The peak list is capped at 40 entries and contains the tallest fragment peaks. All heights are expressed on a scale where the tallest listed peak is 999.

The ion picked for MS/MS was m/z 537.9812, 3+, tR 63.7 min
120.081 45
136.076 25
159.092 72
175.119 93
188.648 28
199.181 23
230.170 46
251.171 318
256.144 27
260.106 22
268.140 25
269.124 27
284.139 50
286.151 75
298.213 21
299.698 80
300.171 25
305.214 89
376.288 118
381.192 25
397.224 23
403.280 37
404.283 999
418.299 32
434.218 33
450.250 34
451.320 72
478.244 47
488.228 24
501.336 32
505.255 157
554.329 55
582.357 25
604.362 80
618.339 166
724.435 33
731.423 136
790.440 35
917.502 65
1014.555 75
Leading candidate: [TMTpro]-VPPPWLIAMQR
Est. probability: 99%
Competing matches: -
Formula: C70[13C]7H123N17[15N]2O16S | Calculated mass: 1610.9291 Da | Mass error: -4.6 ppm | Backbone bonds with an ion: 9 of 10 | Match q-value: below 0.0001 | Measured neutral mass: 1610.922 Da | Residues the ladder does not order: M9-Q10
Ion assignments:
120.081 45 n/a
136.076 25 n/a
159.092 72 imm. W
175.119 93 y1
188.648 28 n/a
199.181 23 n/a
230.170 46 n/a
251.171 318 n/a
256.144 27 PW-CO internal
260.106 22 MQ internal
268.140 25 n/a
269.124 27 n/a
284.139 50 PW internal
286.151 75 y2-NH3
298.213 21 LIA internal
299.698 80 n/a
300.171 25 WL internal
305.214 89 whole tag
376.288 118 a1
381.192 25 PPW internal
397.224 23 PWL internal
403.280 37 n/a
404.283 999 b1
418.299 32 n/a
434.218 33 y3
450.250 34 n/a
451.320 72 n/a
478.244 47 PPPW internal
488.228 24 y4-NH3
501.336 32 b2
505.255 157 y4
554.329 55 n/a
582.357 25 n/a
604.362 80 n/a
618.339 166 y5
724.435 33 n/a
731.423 136 y6
790.440 35 n/a
917.502 65 y7
1014.555 75 y8

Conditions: The sample was prepared from Homo sapiens. Experimental condition: strain: LNCaP; material: nuclear lysate. Digestion protease: trypsin. Recorded with HCD fragmentation (instrument: Orbitrap Exploris 480).